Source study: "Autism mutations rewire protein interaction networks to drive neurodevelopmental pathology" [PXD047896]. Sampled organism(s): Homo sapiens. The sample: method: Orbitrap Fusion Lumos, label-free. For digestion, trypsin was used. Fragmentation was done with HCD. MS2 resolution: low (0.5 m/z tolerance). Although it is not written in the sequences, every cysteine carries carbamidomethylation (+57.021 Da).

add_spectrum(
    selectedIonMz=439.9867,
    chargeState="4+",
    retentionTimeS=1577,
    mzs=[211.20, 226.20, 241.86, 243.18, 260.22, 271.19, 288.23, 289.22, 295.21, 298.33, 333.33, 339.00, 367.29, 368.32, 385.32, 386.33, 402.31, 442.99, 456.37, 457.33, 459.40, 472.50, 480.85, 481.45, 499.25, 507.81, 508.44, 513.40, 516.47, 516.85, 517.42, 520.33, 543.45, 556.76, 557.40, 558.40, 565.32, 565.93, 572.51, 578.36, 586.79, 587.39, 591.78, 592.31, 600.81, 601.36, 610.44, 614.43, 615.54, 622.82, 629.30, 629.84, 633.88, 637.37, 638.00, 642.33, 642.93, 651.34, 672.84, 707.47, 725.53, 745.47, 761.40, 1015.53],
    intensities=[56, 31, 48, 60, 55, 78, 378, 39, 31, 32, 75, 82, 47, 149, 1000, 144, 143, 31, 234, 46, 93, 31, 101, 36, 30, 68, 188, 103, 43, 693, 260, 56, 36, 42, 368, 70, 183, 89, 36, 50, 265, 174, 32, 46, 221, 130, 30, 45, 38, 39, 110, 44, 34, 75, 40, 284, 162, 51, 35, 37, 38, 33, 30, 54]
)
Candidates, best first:
1. RMPQTFRDPATAPLR, 0.99
Mods: none; Theoretical neutral mass: 1755.9203 Da; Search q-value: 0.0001; From protein: Dual specificity tyrosine-phosphorylation-regulated kinase 1A (DYRK1A, Q13627); Taxon: Homo sapiens
Identified fragments:
- y_4, 456.37
- y_5, 557.40
- y_7, 725.53
- y_10²⁺, 572.51
- y_11²⁺, 622.82
- b_4, 513.40
- b_6, 761.40
- b_7²⁺, 459.40
- b_8²⁺, 516.85
- b_9²⁺, 565.32
- b_10²⁺, 600.81
- b_11²⁺, 651.34
- y_6-H2O, 610.44
- y_7-H2O, 707.47
- b_8-NH3, 1015.53
- b_11-H2O²⁺, 642.33
- a_2, 260.22
- y_2 or b_2, 288.23
- y_3-NH3 or b_3-NH3, 368.32
- y_3 or b_3, 385.32
- y_4+i, 457.33
- y_5+i, 558.40